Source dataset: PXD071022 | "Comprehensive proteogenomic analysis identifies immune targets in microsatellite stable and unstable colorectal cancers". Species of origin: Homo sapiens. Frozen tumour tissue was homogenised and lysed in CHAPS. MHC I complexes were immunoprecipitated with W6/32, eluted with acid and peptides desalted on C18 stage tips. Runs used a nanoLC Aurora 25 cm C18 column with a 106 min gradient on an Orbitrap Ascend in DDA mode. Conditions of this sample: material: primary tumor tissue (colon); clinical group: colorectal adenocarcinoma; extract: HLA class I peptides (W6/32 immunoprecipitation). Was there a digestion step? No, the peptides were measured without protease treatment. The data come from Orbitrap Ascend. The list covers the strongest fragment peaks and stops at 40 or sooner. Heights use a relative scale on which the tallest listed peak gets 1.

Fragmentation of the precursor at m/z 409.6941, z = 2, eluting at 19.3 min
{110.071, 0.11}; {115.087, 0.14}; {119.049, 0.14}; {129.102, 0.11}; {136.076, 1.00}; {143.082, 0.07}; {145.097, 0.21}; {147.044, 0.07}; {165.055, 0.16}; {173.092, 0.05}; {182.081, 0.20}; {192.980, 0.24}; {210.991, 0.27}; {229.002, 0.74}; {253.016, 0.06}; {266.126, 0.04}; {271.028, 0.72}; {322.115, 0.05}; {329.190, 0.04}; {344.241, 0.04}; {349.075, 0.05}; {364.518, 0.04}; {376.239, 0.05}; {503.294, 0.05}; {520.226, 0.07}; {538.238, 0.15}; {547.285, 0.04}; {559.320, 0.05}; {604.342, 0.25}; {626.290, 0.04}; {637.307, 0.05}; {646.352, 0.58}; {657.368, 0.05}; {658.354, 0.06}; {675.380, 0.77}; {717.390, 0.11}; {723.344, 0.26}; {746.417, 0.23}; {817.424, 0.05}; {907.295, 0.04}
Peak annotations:
y1: 182.081
b2: 266.126
b6: 538.238
b7: 637.307
b6-H2O: 520.226
H immonium: 110.071
Y immonium: 136.076
ID: HQGGSAVY
Confidence: moderate, 80%
Competing matches: NTNHAVY (very low, 10%)
More than one peptide fits the precursor and some of the fragments.
Precursor neutral mass: 817.374 Da